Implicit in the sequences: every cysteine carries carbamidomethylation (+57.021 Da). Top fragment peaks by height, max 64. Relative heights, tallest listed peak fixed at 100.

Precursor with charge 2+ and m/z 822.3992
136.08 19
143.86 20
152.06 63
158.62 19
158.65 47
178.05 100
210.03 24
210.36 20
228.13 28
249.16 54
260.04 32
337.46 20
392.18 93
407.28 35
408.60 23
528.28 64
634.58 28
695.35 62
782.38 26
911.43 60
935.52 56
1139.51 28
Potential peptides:
1. LYDLDIESPGHEQK [0.90]
Formula: C72H110N18O26 | Monoisotopic mass: 1642.7839 Da | Precursor error: -0.0 ppm | Matched intensity: 37% | Organism: Escherichia coli | Measured neutral mass: 1642.784 Da | Residues the ladder does not order: L1-D3, D5-I6, P9-K14
Explained peaks:
695.35	y(6)
782.38	y(7)
911.43	y(8)
1139.51	y(10)
392.18	b(3)
249.16	a(2)
136.08	immonium Y

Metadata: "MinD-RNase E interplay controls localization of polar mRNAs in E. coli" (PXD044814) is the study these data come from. The sample was prepared from Escherichia coli. The sample: strain: chi1488 (minicell-producing); material: minicells (cell poles); extract: anti-GFP pull-down of MS2-GFP-bound RNA, on-bead tryptic digest. Cleavage enzyme: trypsin. The instrument was Q Exactive Plus. Where isotope peaks gave a fragment's charge, it was converted to its singly charged m/z.